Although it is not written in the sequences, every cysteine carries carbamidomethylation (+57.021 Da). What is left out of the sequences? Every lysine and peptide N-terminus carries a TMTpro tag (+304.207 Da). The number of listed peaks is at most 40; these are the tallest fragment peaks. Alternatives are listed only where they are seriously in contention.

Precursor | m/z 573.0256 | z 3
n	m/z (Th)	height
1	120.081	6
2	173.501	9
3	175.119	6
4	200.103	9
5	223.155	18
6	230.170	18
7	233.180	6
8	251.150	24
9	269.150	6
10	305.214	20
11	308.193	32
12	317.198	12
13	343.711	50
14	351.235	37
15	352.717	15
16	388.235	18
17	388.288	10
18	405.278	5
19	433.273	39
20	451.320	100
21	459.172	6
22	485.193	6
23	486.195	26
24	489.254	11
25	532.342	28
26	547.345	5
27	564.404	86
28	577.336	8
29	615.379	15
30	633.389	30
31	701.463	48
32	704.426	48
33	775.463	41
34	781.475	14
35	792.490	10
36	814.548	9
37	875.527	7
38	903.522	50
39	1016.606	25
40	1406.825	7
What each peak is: 200.10 = internal AQ; 223.16 = internal LH-CO; 251.15 = internal LH; 305.21 = intact tag; 351.24 = y3++; 405.28 = a1; 433.27 = b1; 451.32 = y1; 532.34 = b2; 564.40 = y2; 577.34 = b8++; 615.38 = b3-H2O; 633.39 = b3; 701.46 = y3; 704.43 = b4; 775.46 = b5; 814.55 = y4; 875.53 = a6; 903.52 = b6; 1016.61 = b7
Proposed sequence: QVTAAQLHLK
Conf.: confident, 99%
Chemical formula: C65[13C]14H135N17[15N]4O20; Precursor mass error: +0.4 ppm; Intensity explained: 70%; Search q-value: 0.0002; Source protein: Large ribosomal subunit protein uL13m (Mrpl13, F7FDQ1); Position in protein: 89-98; Protein's organism: Rattus norvegicus; Order not fixed by the main ion series: none

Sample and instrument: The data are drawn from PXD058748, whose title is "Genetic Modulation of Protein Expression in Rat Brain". Biological source: Rattus norvegicus. Recorded for this sample: material: whole brain. The enzyme used for digestion was trypsin. Data were collected with HCD fragmentation on Orbitrap Fusion.